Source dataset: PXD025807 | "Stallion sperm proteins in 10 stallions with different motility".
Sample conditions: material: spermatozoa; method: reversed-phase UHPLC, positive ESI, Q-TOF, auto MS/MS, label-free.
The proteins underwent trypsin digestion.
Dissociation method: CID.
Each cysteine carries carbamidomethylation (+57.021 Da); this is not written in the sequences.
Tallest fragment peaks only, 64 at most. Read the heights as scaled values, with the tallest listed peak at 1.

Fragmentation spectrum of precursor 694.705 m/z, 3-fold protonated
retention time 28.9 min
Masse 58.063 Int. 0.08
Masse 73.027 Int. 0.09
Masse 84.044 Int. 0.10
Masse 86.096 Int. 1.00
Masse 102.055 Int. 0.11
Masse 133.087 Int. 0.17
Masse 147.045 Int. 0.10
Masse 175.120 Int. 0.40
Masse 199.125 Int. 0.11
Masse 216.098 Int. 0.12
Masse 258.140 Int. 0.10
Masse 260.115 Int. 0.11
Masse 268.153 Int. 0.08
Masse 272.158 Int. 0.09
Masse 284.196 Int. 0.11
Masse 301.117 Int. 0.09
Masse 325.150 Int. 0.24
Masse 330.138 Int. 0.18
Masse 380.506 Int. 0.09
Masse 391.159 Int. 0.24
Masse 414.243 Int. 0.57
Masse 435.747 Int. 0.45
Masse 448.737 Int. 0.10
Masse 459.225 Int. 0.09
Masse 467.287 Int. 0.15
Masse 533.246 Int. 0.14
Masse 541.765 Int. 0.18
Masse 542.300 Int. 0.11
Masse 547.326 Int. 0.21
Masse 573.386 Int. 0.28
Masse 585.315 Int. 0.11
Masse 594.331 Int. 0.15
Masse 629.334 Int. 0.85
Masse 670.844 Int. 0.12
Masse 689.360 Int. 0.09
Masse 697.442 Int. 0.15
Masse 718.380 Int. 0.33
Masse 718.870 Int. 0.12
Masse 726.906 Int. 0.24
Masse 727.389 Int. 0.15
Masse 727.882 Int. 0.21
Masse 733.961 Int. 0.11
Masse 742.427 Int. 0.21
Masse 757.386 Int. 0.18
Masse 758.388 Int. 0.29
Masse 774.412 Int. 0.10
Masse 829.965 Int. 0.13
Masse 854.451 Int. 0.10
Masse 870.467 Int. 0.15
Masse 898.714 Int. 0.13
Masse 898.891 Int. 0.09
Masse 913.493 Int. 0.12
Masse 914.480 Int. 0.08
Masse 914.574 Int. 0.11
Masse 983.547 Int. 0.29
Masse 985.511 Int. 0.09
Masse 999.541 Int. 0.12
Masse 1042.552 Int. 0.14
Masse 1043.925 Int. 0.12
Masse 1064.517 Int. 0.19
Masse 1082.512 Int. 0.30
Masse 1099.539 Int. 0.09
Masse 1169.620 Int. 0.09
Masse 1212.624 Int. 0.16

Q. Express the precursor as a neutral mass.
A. Applying (m/z − 1.00728) × 3 yields 2081.093 Da.

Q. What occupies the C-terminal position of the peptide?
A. R = arginine.

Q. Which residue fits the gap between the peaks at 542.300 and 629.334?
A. The residue mass of serine (S) is 87.032, which matches the gap of 87.034.

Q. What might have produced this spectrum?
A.
  HTLLEYLLGEGNLSQPAAR, probability 99%

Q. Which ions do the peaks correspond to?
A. 84.044 [imm(E-H2O)], 86.096 [imm(L/I)], 102.055 [imm(E)], 175.120 [y1+], 216.098 [SQ internal], 284.196 [LLG internal], 414.243 [y4+], 435.747 [b7++], 448.737 [y9-NH3++], 541.765 [y11-NH3++], 542.300 [y5+], 585.315 [b10++], 594.331 [b5+], 629.334 [y6+], 670.844 [b12++], 718.380 [b13-H2O++], 718.870 [b13-NH3++], 727.389 [b13++], 742.427 [y7+], 757.386 [b6+], 870.467 [b7+], 913.493 [y9+], 983.547 [b8+], 1082.512 [y11-NH3+], 1099.539 [y11+], 1169.620 [b10+], 1212.624 [y12+]

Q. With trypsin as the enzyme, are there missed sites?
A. No site was missed.